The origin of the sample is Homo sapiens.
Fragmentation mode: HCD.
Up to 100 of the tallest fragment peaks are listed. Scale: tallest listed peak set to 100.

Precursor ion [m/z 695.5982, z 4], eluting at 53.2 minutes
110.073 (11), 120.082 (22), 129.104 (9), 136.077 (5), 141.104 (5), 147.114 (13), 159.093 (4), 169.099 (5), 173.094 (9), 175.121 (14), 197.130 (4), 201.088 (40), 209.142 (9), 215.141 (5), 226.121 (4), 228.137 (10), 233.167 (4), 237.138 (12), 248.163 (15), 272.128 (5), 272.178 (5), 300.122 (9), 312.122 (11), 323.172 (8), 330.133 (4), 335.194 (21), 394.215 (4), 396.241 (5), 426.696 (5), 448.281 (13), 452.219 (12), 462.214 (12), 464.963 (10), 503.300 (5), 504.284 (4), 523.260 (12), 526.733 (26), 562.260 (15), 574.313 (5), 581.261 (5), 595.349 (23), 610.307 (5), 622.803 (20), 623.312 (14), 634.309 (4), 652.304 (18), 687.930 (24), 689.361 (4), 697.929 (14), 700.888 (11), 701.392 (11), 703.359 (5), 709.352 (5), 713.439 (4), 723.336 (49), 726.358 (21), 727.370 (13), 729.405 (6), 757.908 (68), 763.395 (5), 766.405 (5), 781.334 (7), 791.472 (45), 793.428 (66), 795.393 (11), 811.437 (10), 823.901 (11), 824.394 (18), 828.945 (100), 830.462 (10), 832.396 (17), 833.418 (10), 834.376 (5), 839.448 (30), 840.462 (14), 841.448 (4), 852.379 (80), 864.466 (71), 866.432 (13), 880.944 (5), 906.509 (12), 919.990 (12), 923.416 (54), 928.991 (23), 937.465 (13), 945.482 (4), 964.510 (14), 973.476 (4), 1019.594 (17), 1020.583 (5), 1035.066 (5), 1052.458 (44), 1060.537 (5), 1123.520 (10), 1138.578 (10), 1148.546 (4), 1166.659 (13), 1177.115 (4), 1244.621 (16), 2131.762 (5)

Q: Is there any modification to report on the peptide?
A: No, none to report.

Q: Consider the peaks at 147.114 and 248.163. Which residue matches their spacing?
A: Gap: 101.049 | Match: threonine (T) | Residue mass: 101.048

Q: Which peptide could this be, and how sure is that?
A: APPQEEAEAEAAAGGPHFLDPVFLSTK
Chance of being right: 85%
Also possible: PAPQEEAEAEAAAGGPHFLDPVFLSTK, 15%
The order of two neighbouring residues is in doubt.

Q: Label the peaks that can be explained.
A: 110.073 = imm. H, 120.082 = imm. F, 129.104 = y1-H2O, 141.104 = a2, 147.114 = y1, 159.093 = y3-H2O++, 169.099 = b2, 173.094 = int. EA-CO, 197.130 = int. PV, 201.088 = int. EA, 226.121 = int. PQ, 248.163 = y2, 272.128 = int. AEA, 312.122 = int. EEA-H2O, 323.172 = int. PPQ, 330.133 = int. EEA, 335.194 = y3, 394.215 = b4, 396.241 = y7++, 448.281 = y4, 452.219 = int. PPQE, 523.260 = b5, 581.261 = int. PPQEE, 595.349 = y5, 610.307 = int. PHFLD, 652.304 = b6, 700.888 = y12++, 701.392 = y12++ isotope, 723.336 = b7, 729.405 = y13++, 757.908 = y14++, 791.472 = y7, 793.428 = y15++, 828.945 = y16++, 834.376 = b8-H2O, 852.379 = b8, 864.466 = y17++, 906.509 = y8, 919.990 = y18-H2O++, 923.416 = b9, 928.991 = y18++, 964.510 = y19++, 1019.594 = y9, 1052.458 = b10, 1166.659 = y10

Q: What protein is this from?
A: Arrestin domain-containing protein 1 (ARRDC1, Q8N5I2), residues 311 to 337.